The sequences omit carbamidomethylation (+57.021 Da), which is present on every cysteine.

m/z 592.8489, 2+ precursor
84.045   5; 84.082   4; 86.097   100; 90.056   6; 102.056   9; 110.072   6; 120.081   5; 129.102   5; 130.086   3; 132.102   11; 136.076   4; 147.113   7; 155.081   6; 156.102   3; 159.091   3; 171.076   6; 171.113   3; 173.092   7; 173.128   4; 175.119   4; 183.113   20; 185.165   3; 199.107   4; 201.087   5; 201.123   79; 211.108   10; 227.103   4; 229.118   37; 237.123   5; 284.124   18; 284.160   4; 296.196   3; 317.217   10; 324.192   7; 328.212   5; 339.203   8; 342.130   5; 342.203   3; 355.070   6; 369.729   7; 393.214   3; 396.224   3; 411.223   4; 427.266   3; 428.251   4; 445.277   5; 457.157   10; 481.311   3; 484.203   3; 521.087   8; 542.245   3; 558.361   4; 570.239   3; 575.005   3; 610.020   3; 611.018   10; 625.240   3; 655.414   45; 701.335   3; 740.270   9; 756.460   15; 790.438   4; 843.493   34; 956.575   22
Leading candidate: EVLSTPLQGLK
Confidence: very high, 99%
Also possible: none
Precursor error: +1.7 ppm
Share of listed intensity explained: 68%
Protein: Oligopeptide transporter, OPT family (MXAN_3356, Q1D720)
Residues: 205-215
Taxon: Myxococcus xanthus
Neutral mass: 1183.683 Da
Order taken from the database: E1-V2, G9-L10
Peaks accounted for:
84.05: Imm-E-H2O
84.08: Imm-K-NH3
86.10: Imm-L/I
102.06: a1
129.10: y1-H2O
130.09: y1-NH3
147.11: y1
171.11: internal GL
199.11: internal TP
201.12: a2
211.11: b2-H2O
229.12: b2
317.22: y3
324.19: b3-H2O
328.21: y6++
339.20: internal PLQ
342.20: b3
369.73: y7-H2O++
396.22: internal PLQG
411.22: b4-H2O
427.27: y4-H2O
428.25: y4-NH3
445.28: y4
558.36: y5
655.41: y6
756.46: y7
843.49: y8
956.58: y9

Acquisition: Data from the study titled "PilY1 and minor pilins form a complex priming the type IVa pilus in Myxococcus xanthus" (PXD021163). Sample species: Myxococcus xanthus DK 1622. Enzyme used for proteolysis: trypsin. Mass spectrometer used: Q Exactive.